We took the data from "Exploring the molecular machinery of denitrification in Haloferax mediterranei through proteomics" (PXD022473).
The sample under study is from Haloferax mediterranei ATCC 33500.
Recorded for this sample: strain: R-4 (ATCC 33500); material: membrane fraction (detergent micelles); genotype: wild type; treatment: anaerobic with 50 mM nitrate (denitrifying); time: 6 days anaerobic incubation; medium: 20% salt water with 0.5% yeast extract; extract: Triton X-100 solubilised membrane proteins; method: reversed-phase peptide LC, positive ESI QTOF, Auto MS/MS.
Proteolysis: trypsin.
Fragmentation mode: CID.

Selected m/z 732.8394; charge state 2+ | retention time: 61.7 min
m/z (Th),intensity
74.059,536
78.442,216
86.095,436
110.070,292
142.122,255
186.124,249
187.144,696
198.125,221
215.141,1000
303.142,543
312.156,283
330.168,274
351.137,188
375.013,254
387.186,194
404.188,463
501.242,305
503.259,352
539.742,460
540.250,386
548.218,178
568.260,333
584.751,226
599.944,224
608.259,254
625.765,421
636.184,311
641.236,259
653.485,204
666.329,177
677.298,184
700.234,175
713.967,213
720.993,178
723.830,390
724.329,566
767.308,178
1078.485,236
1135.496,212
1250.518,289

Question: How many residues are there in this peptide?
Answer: 13 amino acid residues.

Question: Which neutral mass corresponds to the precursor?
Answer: Neutral mass = 2 × (m/z − 1.00728) = 1463.664 Da.

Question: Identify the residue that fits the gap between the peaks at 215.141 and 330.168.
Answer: They sit 115.027 apart, and that matches aspartate (D) (residue mass 115.027).

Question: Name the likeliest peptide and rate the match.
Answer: ITDGPADEYVTHF - very high, 99%

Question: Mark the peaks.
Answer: 303.142 y2 | 404.188 y3 | 503.259 y4 | 666.329 y5 | 1078.485 y9 | 539.742 y9(2+) | 1135.496 y10 | 568.260 y10(2+) | 1250.518 y11 | 625.765 y11(2+) | 215.141 b2 | 330.168 b3 | 387.186 b4 | 312.156 b3-18 | 187.144 a2 | 723.830 prec-18(2+) | 724.329 prec-17(2+) | 501.242 YVTH internal | 74.059 immonium T | 86.095 immonium L/I | 110.070 immonium H

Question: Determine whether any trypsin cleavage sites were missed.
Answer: Missed cleavages: none.

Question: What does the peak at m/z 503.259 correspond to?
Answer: m/z 503.259 is assigned as y4, that is, the last 4 residues (VTHF), charge 1+.

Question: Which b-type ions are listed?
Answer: b2, b3 and b4.